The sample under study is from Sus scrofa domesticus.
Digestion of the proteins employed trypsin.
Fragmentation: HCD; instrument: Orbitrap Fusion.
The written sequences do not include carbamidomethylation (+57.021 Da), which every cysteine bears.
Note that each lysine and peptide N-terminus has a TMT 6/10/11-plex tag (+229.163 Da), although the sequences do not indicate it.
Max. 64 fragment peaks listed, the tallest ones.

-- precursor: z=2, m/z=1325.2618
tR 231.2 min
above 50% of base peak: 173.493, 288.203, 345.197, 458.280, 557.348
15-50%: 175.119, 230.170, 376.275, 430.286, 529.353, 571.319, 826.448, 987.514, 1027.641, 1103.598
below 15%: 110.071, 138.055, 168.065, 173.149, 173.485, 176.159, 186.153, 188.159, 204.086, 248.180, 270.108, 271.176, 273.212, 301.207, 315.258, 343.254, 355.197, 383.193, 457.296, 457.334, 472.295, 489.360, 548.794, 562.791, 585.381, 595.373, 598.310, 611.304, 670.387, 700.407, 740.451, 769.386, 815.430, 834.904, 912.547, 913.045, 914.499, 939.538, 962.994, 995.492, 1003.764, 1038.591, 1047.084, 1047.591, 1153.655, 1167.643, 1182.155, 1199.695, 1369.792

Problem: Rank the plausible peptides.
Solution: DIVPGDIVEIAVGDKVPADIR
Reliability: high, 99%

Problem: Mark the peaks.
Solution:
  175.119 y1
  230.170 whole tag
  270.108 internal PGD
  271.176 y2-NH3
  288.203 y2
  345.197 b1
  383.193 internal PGDI
  430.286 a2
  457.334 internal KV
  458.280 b2
  529.353 a3
  557.348 b3
  571.319 y5
  611.304 internal PGDIVE
  670.387 y6
  826.448 b6
  912.547 y15++
  913.045 y15++ M+1
  939.538 b7
  1027.641 y7
  1047.084 y18++
  1047.591 y18++ M+1
  1167.643 b9
  1199.695 y9
  1369.792 y11

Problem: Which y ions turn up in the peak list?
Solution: y1, y2, y5, y6, y7, y9, y11, y15 and y18.